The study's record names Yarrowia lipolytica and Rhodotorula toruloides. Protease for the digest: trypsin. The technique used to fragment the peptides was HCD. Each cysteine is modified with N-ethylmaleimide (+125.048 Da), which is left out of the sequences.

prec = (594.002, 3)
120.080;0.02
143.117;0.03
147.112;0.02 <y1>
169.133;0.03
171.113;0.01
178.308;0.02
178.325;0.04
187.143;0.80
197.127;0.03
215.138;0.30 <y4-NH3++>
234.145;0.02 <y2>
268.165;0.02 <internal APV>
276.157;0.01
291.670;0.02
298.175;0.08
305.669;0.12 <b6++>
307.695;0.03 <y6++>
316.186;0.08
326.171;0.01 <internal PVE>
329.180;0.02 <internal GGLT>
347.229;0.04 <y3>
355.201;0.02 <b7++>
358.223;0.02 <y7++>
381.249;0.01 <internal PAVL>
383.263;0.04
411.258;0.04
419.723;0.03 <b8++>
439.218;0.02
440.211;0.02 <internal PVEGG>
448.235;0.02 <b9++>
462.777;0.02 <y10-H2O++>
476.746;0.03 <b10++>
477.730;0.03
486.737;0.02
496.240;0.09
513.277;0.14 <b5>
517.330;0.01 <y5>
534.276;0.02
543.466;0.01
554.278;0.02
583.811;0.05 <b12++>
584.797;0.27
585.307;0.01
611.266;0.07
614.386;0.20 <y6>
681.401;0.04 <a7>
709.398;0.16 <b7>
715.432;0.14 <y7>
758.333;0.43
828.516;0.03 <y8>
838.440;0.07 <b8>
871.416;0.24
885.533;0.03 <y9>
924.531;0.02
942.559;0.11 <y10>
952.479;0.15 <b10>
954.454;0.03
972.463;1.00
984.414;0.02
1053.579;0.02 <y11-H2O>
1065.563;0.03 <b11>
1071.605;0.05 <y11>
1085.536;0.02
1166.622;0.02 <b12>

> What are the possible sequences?
#1 DRLGAPVEGGLTPAVLSK, probability 99%
Likely interfering peptide: TLTIFDGYEK (2+, m/z 593.80): 276.16 is y2, 316.19 is b3, 439.22 is y3, 496.24 is y4, 611.27 is y5, 758.33 is y6, 871.42 is y7, 972.46 is y8